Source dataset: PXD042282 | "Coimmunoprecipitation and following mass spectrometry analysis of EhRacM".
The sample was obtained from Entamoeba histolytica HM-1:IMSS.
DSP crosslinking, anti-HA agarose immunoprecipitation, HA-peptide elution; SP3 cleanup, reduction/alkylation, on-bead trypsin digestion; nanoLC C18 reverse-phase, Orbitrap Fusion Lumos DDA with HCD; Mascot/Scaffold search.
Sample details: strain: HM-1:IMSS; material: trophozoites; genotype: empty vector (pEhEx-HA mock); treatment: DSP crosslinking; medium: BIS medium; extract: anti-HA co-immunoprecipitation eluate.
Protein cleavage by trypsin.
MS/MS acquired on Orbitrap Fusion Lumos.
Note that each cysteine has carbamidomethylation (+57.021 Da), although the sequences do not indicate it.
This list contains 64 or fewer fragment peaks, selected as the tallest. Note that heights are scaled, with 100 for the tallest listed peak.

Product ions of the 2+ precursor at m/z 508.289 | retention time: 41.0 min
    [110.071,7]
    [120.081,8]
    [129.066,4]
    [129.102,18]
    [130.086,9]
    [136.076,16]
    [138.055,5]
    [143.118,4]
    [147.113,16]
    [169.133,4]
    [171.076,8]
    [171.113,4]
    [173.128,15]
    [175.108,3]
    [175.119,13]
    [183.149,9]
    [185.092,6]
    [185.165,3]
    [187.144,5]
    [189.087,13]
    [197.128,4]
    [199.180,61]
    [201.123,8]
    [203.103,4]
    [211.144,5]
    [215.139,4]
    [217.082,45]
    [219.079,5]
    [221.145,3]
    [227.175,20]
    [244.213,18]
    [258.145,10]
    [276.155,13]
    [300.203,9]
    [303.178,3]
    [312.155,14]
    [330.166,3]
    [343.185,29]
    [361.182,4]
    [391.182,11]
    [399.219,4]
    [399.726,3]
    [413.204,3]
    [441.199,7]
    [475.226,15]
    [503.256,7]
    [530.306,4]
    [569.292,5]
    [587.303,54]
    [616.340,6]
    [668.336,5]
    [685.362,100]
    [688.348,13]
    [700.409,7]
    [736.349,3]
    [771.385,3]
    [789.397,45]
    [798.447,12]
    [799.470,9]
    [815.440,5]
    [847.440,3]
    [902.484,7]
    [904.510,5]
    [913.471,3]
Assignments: 147.113 y1; 276.155 y2; 391.182 y3; 587.303 y5; 688.348 y6; 789.397 y7; 902.484 y8; 227.175 b2; 129.102 y1-H2O; 130.086 y1-NH3; 258.145 y2-H2O; 569.292 y5-H2O; 771.385 y7-H2O; 199.180 a2; 312.155 PVD internal; 413.204 TPVD internal; 441.199 PVDE internal
Leading candidate: LLTTPVDEK - high
Modifications: none
Formula: C45H78N10O16
Bonds covered: 7 of 8
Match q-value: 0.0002
Protein: Uncharacterized protein (EHI_070700, C4M5S1)
Residues: 117-125
Measured neutral mass: 1014.563 Da
Order taken from the database: P5-V6
Probable second peptide in the scan: TDLPLNGER (2+), giving 175.119 y1; 217.082 b2; 330.166 b3; 361.182 y3; 475.226 y4; 685.362 y6; 798.447 y7; 913.471 y8